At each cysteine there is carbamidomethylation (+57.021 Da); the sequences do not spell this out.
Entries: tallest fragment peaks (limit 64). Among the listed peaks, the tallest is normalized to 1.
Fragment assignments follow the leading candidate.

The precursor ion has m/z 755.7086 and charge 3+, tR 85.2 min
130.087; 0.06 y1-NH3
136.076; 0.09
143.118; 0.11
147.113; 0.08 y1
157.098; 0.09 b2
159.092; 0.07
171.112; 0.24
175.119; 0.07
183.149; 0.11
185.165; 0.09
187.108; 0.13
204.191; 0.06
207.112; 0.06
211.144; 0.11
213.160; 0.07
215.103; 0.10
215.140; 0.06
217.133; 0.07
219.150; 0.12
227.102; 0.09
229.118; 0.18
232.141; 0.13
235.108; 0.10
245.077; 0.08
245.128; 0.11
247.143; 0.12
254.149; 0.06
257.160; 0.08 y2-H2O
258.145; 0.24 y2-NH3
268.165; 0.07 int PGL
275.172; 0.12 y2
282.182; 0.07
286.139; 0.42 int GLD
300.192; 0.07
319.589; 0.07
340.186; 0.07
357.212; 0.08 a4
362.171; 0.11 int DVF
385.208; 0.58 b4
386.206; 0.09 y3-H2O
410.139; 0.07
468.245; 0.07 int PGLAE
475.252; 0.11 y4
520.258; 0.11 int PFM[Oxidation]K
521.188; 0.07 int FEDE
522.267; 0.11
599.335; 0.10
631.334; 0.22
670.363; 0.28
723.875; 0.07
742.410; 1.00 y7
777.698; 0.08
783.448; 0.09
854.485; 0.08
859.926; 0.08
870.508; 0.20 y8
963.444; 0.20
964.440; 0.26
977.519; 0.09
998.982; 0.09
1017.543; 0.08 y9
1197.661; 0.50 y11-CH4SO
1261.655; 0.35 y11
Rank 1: VGLDVFEDEPFM[Oxidation]KPGLAEQK
P(correct): 98%
Modified residues: oxidation on M12
Chemical formula: C102H157N23O33S
Calculated monoisotopic mass: 2264.1035 Da
Explained intensity: 50%
Bond coverage: 9 of 19
Protein match: glycerate dehydrogenase (KK1_008367, A0A151TQ93)
Organism: Cajanus cajan
Measured neutral mass: 2264.104 Da

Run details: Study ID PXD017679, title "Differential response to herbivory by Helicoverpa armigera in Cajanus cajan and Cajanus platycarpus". The sample material stems from Cajanus cajan. Sample conditions: material: leaf. The peptides result from digestion with trypsin. The instrument in this experiment was Q Exactive HF.